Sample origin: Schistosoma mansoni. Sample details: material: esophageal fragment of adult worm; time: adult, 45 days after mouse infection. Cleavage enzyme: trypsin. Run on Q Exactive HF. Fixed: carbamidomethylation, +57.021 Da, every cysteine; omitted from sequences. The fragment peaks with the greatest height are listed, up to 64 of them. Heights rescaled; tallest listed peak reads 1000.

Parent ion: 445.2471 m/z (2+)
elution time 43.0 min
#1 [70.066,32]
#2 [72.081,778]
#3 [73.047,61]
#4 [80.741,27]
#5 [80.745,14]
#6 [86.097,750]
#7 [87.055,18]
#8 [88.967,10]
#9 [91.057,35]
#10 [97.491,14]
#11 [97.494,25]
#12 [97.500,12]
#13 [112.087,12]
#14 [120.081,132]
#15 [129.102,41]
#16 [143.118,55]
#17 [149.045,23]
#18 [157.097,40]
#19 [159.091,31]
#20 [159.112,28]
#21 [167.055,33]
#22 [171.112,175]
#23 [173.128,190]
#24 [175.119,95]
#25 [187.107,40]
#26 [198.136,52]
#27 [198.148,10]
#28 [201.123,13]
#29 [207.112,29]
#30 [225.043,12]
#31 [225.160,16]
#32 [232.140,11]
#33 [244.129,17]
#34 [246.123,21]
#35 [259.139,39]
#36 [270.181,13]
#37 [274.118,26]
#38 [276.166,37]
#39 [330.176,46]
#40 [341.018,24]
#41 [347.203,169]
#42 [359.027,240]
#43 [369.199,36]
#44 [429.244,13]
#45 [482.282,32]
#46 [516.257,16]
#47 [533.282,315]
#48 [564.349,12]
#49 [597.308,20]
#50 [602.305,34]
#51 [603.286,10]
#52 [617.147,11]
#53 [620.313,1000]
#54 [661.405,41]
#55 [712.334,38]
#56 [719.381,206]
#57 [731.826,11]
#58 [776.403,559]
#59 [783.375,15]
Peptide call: LGVSWATR
Confidence: almost certain, 99%
Calculated mass: 888.4818 Da
Precursor mass error: -2.4 ppm
Intensity explained: 78%
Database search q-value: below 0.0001
Taxon: Schistosoma mansoni
Observed mass: 888.480 Da
Ion assignments: 175.12 y1 | 276.17 y2 | 347.20 y3 | 533.28 y4 | 620.31 y5 | 719.38 y6 | 776.40 y7 | 171.11 b2 | 270.18 b3 | 259.14 y2-NH3 | 330.18 y3-NH3 | 516.26 y4-NH3 | 602.31 y5-H2O | 603.29 y5-NH3 | 143.12 a2 | 129.10 internal-GV-CO | 157.10 internal-GV | 159.11 internal-VS-CO | 187.11 internal-VS | 244.13 internal-GVS | 246.12 internal-SW-CO | 274.12 internal-SW | 72.08 imm. V | 86.10 imm. L/I | 112.09 imm. R-NH3 | 159.09 imm. W